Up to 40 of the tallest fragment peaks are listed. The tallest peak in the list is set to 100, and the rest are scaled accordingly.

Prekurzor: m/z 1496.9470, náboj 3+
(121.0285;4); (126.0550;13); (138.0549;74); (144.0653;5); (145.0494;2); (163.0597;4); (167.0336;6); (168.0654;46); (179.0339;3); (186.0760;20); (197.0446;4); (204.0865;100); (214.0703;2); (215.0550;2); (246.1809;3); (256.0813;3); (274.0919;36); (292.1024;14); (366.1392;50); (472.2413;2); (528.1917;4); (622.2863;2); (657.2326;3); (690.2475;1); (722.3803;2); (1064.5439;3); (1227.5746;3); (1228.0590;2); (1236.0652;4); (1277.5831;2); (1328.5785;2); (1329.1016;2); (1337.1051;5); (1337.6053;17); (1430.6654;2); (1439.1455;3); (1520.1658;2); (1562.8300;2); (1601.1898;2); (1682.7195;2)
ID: not identified

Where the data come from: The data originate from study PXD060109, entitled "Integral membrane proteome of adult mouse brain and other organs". Source species: Mus musculus. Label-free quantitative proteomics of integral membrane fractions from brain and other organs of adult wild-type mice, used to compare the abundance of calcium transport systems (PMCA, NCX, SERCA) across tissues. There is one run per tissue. Experimental condition: genotype: wild type; material: skeletal muscle; extract: integral membrane fraction (carbonate-extracted); time: adult. The enzyme used for digestion was trypsin.